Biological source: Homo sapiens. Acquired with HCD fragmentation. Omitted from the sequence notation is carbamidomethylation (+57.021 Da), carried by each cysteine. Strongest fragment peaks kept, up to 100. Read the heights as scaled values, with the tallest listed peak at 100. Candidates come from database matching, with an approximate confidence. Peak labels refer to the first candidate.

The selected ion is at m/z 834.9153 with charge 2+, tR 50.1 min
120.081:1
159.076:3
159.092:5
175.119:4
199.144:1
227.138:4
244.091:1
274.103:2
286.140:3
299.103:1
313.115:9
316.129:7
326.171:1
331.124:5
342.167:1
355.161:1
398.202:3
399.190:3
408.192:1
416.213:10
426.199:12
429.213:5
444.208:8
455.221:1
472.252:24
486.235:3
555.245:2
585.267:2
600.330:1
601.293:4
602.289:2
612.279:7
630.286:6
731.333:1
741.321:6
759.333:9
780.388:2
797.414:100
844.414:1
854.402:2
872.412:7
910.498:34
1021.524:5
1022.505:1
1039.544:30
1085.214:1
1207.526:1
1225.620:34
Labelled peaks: b2 at 159.076 | imm(W) at 159.092 | y1 at 175.119 | int. ADG at 244.091 | b3 at 274.103 | int. DGL at 286.140 | b4-H2O at 313.115 | int. WE at 316.129 | int. PVE at 326.171 | b4 at 331.124 | a5 at 416.213 | b5-H2O at 426.199 | int. LWE at 429.213 | b5 at 444.208 | y4-NH3 at 455.221 | y4 at 472.252 | int. GLWE at 486.235 | y5 at 601.293 | a6 at 602.289 | b6-H2O at 612.279 | b6 at 630.286 | a7 at 731.333 | b7-H2O at 741.321 | b7 at 759.333 | y7-NH3 at 780.388 | y7 at 797.414 | a8 at 844.414 | b8-H2O at 854.402 | b8 at 872.412 | y8 at 910.498 | y9-H2O at 1021.524 | y9-NH3 at 1022.505 | y9 at 1039.544 | y10 at 1225.620
Possible peptides:
1. SADGLWELPVEPAER, probability 0.99
Formula: C74H113N19O25; Error: +0.3 ppm; Cleavages seen: 10 of 14; Protein: tRNA-uridine aminocarboxypropyltransferase 2 (DTWD2, Q8NBA8); Residues: 51-65; Taxon: Homo sapiens; Observed mass: 1667.816 Da; Residues whose order the peaks leave open: S1-A2, P9-V10, P12-E14